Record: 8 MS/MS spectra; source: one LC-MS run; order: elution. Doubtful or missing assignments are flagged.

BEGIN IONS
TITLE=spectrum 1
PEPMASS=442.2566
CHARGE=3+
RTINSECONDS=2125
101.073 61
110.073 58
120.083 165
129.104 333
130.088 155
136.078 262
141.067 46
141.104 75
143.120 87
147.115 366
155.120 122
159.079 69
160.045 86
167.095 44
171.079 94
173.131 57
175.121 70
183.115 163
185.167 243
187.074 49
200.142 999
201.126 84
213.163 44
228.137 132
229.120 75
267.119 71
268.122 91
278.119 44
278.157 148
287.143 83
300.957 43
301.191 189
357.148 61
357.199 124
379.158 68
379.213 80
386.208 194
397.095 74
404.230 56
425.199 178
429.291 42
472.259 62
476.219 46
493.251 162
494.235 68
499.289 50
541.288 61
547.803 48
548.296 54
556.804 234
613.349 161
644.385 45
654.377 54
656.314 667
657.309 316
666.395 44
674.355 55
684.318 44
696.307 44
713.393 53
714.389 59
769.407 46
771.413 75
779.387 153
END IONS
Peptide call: VLDFQH[Carbamidomethyl]VKPGK, fair
Marked peaks:
- 147.12: y1
- 129.10: y1-H2O
- 185.17: a2
- 556.80: y9++
- 301.19: y3
- 120.08: imm. F
- 613.35: y10++
- 130.09: y1-NH3
- 779.39: b6-H2O
- 101.07: imm. Q
- 110.07: imm. H
- 499.29: y8++
- 547.80: y9-H2O++
- 213.16: b2
- 429.29: y4

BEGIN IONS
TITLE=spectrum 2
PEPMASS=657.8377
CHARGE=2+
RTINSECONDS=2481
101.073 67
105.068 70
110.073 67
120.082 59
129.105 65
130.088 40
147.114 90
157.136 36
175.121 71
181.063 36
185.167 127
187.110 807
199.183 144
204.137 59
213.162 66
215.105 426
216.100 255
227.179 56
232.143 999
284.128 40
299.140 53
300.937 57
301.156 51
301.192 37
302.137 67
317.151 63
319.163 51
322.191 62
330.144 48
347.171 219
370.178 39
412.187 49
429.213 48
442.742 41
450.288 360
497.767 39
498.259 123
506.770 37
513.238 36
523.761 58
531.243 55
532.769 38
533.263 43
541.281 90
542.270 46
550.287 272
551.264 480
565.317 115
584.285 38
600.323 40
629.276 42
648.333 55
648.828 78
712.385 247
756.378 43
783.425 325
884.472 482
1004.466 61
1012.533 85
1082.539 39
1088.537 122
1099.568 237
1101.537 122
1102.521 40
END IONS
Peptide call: DVSQTAFDFRK selected as M+1, firm
Chemical formula: C58H88N16O19
Bond coverage: 8 of 10
From protein: Maltose epimerase (KIJ07_03305, A0ABS7V249)
Order not fixed by the main ion series: D1-V2, F9-R10
Marked peaks:
- 187.11: a2
- 884.47: y7
- 215.11: b2
- 450.29: y3
- 783.43: y6
- 550.29: y9++
- 216.10: int. SQ
- 712.39: y5
- 1099.57: y9
- 498.26: y8-NH3++
- 565.32: y4
- 541.28: y9-H2O++
- 147.11: y1
- 1012.53: y8
- 648.83: precursor-NH3++
- 302.14: b3
- 101.07: imm. Q
- 129.11: y1-H2O
- 317.15: int. SQT
- 120.08: imm. F
- 531.24: b5
- 648.33: precursor-H2O++
- 299.14: int. SQT-H2O
- 301.16: int. QTA
- 412.19: b4-H2O
- 442.74: y7++
- 284.13: b3-H2O
- 130.09: y1-NH3
- 497.77: y8-H2O++
- 1082.54: y9-NH3
- 584.29: b10++
- 506.77: y8++
- 513.24: b5-H2O

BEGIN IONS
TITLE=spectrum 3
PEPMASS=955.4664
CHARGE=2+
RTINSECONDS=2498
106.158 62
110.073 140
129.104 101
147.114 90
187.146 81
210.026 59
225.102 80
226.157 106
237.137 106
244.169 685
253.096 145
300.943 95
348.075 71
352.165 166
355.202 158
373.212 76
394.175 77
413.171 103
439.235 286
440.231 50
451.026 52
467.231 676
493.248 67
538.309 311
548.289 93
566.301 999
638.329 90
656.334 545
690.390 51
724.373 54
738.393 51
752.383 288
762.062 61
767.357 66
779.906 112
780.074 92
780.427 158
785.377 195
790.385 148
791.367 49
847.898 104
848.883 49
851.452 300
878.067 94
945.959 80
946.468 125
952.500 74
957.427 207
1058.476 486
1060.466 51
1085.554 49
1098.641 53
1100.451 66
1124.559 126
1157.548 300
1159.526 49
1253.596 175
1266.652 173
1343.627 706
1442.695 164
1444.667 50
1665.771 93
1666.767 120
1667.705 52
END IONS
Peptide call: TIDHVWVTGDEPGEEPK selected as M+1, firm
Chemical formula: C84H125N21O30
Bond coverage: 12 of 16
Order not fixed by the main ion series: T1-I2, G9-D10, P12-E14
Marked peaks:
- 566.30: b5
- 1343.63: y12
- 244.17: y2
- 467.23: b4
- 656.33: y6
- 1058.48: y10
- 538.31: a5
- 851.45: b7
- 1157.55: y11
- 752.38: b6
- 439.24: a4
- 957.43: y9
- 785.38: y7
- 1253.60: b11
- 352.17: int. DHV
- 1442.70: y13
- 355.20: y3-H2O
- 790.39: y14++
- 253.10: int. DH
- 110.07: imm. H
- 1124.56: b10
- 946.47: precursor-H2O++ M+1
- 1666.77: b15 M+1
- 237.14: int. HV
- 226.16: y2-H2O
- 847.90: y15++
- 413.17: int. EPGE
- 129.10: y1-H2O
- 548.29: b5-H2O
- 1665.77: b15
- 147.11: y1
- 187.15: a2
- 225.10: int. DH-CO
- 945.96: precursor-H2O++
- 373.21: y3
- 952.50: b8

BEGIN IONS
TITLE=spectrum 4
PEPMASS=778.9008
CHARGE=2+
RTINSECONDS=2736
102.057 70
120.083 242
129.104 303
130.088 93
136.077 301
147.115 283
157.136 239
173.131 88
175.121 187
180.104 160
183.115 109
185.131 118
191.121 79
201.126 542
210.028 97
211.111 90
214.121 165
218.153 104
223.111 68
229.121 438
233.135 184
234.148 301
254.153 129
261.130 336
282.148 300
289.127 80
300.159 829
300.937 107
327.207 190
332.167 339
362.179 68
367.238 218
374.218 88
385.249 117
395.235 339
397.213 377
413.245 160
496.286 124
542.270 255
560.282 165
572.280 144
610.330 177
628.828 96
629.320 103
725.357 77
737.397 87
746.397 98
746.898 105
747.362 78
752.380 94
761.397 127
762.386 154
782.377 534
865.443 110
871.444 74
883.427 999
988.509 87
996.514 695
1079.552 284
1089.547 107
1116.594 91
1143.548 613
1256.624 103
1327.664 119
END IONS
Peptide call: EVAIM[Oxidation]ITGDNVYSK selected as M+1, firm
Chemical formula: C67H110N16O24S
Bond coverage: 12 of 13
Order not fixed by the main ion series: E1-V2
Marked peaks:
- 883.43: y8
- 300.16: b3
- 996.51: y9
- 1143.55: y10
- 201.13: a2
- 782.38: y7
- 229.12: b2
- 397.21: y3
- 332.17: int. AIM[Oxidation]
- 395.24: b4-H2O
- 261.13: int. IM[Oxidation]
- 129.10: y1-H2O
- 136.08: imm. Y
- 234.15: y2
- 282.15: b3-H2O
- 1079.55: y10-CH4SO
- 147.12: y1
- 542.27: b5-H2O
- 157.14: int. AI-CO
- 233.14: int. IM[Oxidation]-CO
- 610.33: y5
- 214.12: int. NV
- 560.28: b5
- 413.25: b4
- 572.28: y10++
- 496.29: y4
- 1327.66: y12
- 185.13: int. AI
- 385.25: a4
- 746.90: precursor-CH4SO++ M+1
- 1256.62: y11
- 746.40: precursor-CH4SO++
- 628.83: y11++
- 130.09: y1-NH3
- 211.11: b2-H2O
- 374.22: int. IM[Oxidation]I
- 725.36: y6
- 102.06: a1
- 362.18: int. M[Oxidation]IT

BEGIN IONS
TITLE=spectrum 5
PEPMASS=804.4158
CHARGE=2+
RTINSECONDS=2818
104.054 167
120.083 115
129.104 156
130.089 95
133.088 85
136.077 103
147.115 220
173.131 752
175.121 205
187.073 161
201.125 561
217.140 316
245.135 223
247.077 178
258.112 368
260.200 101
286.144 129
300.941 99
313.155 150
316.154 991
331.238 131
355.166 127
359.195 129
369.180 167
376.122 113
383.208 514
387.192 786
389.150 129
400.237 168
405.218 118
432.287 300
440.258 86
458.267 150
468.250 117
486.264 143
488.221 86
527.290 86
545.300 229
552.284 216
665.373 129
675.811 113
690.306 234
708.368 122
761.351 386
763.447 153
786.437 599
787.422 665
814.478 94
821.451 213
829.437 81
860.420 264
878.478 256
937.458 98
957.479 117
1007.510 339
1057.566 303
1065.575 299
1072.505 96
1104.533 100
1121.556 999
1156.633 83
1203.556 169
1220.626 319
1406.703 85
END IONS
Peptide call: SLDAVNEDAM[Oxidation]ITALK selected as M+1, firm
Chemical formula: C67H115N17O26S
Bond coverage: 11 of 14
From protein: NAD(P)H-binding protein (KII88_02290, A0AB35FXS1)
Order not fixed by the main ion series: S1-L2, A9-I11
Marked peaks:
- 1121.56: y10
- 316.15: b3
- 387.19: b4
- 173.13: a2
- 201.13: b2
- 1007.51: y9
- 1220.63: y11
- 1057.57: y10-CH4SO
- 432.29: y4
- 878.48: y8
- 147.12: y1
- 552.28: y10-H2O++
- 104.05: imm. M
- 369.18: b4-H2O
- 187.07: int. DA
- 129.10: y1-H2O
- 763.45: y7
- 458.27: a5
- 486.26: b5
- 331.24: y3
- 286.14: int. DAV
- 359.20: a4
- 468.25: b5-H2O
- 260.20: y2
- 1104.53: y10-NH3
- 130.09: y1-NH3
- 814.48: y8-CH4SO
- 1406.70: y13
- 1156.63: y11-CH4SO

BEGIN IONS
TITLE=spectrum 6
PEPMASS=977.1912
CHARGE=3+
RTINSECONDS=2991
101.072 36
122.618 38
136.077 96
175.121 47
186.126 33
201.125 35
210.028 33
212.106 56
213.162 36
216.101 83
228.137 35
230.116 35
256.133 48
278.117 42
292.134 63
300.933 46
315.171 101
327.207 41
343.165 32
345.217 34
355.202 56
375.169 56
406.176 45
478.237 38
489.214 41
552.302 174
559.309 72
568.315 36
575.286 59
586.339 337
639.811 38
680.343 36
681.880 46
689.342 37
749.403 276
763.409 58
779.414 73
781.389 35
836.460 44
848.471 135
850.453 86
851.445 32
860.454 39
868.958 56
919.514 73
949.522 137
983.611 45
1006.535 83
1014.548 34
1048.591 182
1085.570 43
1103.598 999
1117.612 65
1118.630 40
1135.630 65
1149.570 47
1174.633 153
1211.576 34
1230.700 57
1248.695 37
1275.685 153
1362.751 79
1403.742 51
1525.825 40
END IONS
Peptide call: LVNDTHVAVVSINYQTAPSAVYPSQVR selected as M+1, firm
Chemical formula: C130H206N36O41
Bond coverage: 19 of 26
From protein: Alpha/beta hydrolase (KII88_06180, A0AB35FZE5)
Order not fixed by the main ion series: L1-V2, D4-H6, I12-N13, P23-V26
Marked peaks:
- 1103.60: y10
- 586.34: y5
- 749.40: y6
- 1048.59: b10
- 552.30: y10++
- 1174.63: y11
- 1275.69: y12
- 949.52: b9
- 848.47: y7
- 315.17: int. SIN
- 136.08: imm. Y
- 850.45: b8
- 216.10: int. SQ
- 1006.54: y9
- 1362.75: b13
- 779.41: b7
- 919.51: y8
- 559.31: b11-H2O++
- 1117.61: b11-H2O
- 1135.63: b11
- 292.13: int. YQ
- 763.41: b14++
- 1230.70: b12-H2O
- 868.96: b16-H2O++
- 212.11: int. QT-H2O
- 355.20: int. PSAV
- 1403.74: y13
- 256.13: int. APS
- 175.12: y1
- 681.88: b13++
- 406.18: int. NYQ
- 278.12: int. NY
- 327.21: b3
- 1525.83: b14
- 478.24: int. SINY
- 213.16: b2
- 101.07: imm. Q
- 568.32: b11++
- 680.34: b6
- 228.14: int. IN
- 230.12: int. QT
- 201.13: int. SI

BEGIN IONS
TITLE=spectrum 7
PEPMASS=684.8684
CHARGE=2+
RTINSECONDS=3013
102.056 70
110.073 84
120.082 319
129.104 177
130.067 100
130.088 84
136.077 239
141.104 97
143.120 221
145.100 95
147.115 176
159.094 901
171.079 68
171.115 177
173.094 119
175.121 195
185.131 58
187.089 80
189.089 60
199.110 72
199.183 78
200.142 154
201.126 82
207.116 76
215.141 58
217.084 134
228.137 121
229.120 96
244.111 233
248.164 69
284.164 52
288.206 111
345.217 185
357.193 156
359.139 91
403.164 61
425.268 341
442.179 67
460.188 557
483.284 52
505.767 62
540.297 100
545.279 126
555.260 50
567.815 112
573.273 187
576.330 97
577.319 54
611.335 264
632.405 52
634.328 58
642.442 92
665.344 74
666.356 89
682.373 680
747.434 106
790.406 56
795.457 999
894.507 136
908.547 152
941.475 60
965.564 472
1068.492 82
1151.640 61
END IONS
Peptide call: TDWGIIAADHLR selected as M+1, firm
Chemical formula: C61H94N18O18
Bond coverage: 10 of 11
From protein: Oxidoreductase (KII88_00475, A0AB35FXA2)
Order not fixed by the main ion series: T1-D2
Marked peaks:
- 795.46: y7
- 159.09: imm. W
- 682.37: y6
- 460.19: b4
- 965.56: y9
- 425.27: y3
- 611.34: y5
- 244.11: int. WG
- 143.12: int. GI-CO
- 175.12: y1
- 573.27: b5
- 171.12: int. GI
- 357.19: int. WGI
- 908.55: y8
- 217.08: b2
- 545.28: a5
- 567.82: y10-NH3++
- 288.21: y2
- 540.30: y4
- 576.33: y10++
- 359.14: int. DWG
- 110.07: imm. H
- 665.34: y6-NH3
- 442.18: b4-H2O
- 403.16: b3
- 1151.64: y10
- 189.09: a2
- 185.13: int. IA
- 483.28: y9++
- 555.26: b5-H2O

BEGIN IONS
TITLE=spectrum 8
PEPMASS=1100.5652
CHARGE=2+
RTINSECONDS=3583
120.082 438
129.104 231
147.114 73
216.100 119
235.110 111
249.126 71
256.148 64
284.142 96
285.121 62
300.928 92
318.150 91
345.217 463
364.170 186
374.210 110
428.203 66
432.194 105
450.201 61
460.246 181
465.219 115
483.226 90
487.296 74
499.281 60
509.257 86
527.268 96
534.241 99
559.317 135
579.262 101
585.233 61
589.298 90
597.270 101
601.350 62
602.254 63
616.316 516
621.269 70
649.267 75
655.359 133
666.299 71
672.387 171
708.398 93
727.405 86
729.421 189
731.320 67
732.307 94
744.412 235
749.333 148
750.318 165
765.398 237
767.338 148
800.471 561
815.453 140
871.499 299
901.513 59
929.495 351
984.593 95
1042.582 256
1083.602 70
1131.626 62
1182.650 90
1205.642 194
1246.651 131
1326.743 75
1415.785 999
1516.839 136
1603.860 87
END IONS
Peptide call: FSFTNSTPLYINAKPWGSVA, firm
Chemical formula: C104H150N24O29
Bond coverage: 11 of 19
Order not fixed by the main ion series: F1-S2, F3-T4, P8-L9, P15-A20
Marked peaks:
- 1415.79: y13
- 616.32: y6
- 120.08: imm. F
- 929.50: y9
- 1042.58: y10
- 744.41: y7
- 1205.64: y11
- 364.17: b3-H2O
- 767.34: b7-H2O
- 815.45: y8
- 1516.84: y14
- 216.10: int. TN
- 465.22: b4-H2O
- 235.11: b2
- 374.21: int. PLY
- 579.26: b5-H2O
- 597.27: b5
- 284.14: int. PW
- 527.27: int. PWGSV
- 708.40: y13++
- 483.23: b4
- 1603.86: y15
- 487.30: int. PLYI
- 249.13: int. FT
- 666.30: b6-H2O
- 256.15: int. PW-CO
- 450.20: int. SFTN

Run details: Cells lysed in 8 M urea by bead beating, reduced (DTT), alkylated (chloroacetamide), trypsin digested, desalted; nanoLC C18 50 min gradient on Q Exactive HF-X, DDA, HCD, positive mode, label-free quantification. For digestion, trypsin was used. Fragmentation by HCD; spectra measured on Q Exactive HF-X.